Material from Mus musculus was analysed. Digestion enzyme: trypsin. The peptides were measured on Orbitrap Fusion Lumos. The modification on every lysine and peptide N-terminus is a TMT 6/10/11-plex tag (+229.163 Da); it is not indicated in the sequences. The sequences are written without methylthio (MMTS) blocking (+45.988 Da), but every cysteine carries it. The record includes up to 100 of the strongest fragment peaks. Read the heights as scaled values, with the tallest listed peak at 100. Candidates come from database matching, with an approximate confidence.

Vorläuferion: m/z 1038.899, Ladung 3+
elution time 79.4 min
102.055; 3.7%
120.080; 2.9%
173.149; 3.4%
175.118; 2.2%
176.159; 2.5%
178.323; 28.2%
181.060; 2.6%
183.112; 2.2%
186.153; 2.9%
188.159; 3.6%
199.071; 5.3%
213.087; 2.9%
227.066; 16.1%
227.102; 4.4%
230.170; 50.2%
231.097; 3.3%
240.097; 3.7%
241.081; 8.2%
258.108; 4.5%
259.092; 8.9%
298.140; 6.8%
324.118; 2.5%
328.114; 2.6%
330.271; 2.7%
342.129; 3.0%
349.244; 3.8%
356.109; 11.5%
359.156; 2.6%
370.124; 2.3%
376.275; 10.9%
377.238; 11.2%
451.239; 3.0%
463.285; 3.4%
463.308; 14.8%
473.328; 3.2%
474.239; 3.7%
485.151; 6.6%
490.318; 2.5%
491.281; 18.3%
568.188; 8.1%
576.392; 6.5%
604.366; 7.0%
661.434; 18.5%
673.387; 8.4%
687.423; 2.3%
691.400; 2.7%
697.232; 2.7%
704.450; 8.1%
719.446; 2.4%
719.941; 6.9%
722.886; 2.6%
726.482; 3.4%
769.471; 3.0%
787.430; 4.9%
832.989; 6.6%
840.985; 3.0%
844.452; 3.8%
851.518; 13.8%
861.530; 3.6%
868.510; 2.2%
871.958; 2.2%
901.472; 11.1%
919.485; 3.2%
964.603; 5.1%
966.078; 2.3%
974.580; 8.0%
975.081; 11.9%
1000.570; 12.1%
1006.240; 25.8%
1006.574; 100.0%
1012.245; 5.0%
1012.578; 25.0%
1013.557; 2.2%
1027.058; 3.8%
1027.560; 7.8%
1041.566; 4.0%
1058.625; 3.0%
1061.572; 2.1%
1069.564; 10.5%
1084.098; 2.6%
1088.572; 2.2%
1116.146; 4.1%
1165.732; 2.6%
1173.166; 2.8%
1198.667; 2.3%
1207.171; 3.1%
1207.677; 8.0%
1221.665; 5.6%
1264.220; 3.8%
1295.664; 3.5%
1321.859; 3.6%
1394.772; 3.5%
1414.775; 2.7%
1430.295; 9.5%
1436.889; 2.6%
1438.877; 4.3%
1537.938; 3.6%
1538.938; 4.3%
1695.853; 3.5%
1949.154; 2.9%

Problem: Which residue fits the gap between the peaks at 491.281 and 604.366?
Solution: The gap amounts to 113.085; the matching residue is leucine or isoleucine (L/I) at residue mass 113.084.

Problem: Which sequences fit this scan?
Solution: FNIS(ph)NGGPAPEAITDKIFQISK - 99%

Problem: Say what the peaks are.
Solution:
- y1, 376.28
- y2, 463.31
- y3, 576.39
- y4, 704.45
- y5, 851.52
- y6, 964.60
- y7, 1321.86
- y7++, 661.43
- y8, 1436.89
- y9, 1537.94
- y9++, 769.47
- y11++, 861.53
- y13++, 974.58
- y15++, 1058.63
- b1, 377.24
- b2, 491.28
- b3, 604.37
- y4-NH3, 687.42
- y19-H3PO4++, 1207.17
- b4-H3PO4, 673.39
- b5-H3PO4, 787.43
- b6-H3PO4, 844.45
- b7-H3PO4, 901.47
- b9-H3PO4, 1069.56
- b11-H3PO4, 1295.66
- b15-H3PO4, 1695.85
- b16-H3PO4++, 1027.06
- a1, 349.24
- a2, 463.29
- precursor-H3PO4+++, 1006.24
- internal APE, 298.14
- imm. E, 102.06
- imm. F, 120.08
- tag ion, 230.17
- y13++ iso1, 975.08
- b16-H3PO4++ iso1, 1027.56
- y19-H3PO4++ iso1, 1207.68
- y9 iso1, 1538.94

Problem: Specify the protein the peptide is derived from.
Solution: Phosphoglucomutase-1 (Pgm1, Q9D0F9), residues 131 to 152.